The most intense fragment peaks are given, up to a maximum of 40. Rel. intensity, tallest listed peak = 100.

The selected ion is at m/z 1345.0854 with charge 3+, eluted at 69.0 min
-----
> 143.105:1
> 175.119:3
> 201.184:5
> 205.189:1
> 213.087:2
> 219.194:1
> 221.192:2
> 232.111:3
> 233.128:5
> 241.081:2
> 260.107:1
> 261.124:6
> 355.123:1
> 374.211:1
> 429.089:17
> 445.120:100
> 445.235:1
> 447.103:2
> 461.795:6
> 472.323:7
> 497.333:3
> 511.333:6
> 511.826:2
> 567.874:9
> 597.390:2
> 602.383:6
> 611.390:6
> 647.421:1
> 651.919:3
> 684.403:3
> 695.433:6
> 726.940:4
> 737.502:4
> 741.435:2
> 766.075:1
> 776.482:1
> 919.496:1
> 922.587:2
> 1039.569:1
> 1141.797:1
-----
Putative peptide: (itraq8)-K(itraq8)GQVLSVC(cam)VEEENIIPYITNVLQNPDLALR
Probability correct: 90%
Lower-ranked matches: -
Modifications: an iTRAQ 8-plex tag on the N-terminus, an iTRAQ 8-plex tag on K1 and carbamidomethylation on C8
Molecular formula: C165[13C]14H298N46[15N]2O54S
Monoisotopic mass: 4032.2179 Da
Explained intensity: 26%
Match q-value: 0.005
Fragment annotation: y1 at 175.12, internal IPY at 374.21, b3++ at 461.80, y4 at 472.32, b4++ at 511.33, b4++ isotope at 511.83, b5++ at 567.87, b6-H2O++ at 602.38, b6++ at 611.39, b7-H2O++ at 651.92, y6 at 684.40, b1 at 737.50, b3 at 922.59, y9 at 1039.57

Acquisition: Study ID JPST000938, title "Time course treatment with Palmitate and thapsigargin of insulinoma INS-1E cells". Material from Rattus rattus was analysed. Protease for the digest: trypsin. Instrument = LTQ Orbitrap Velos; fragmentation = HCD.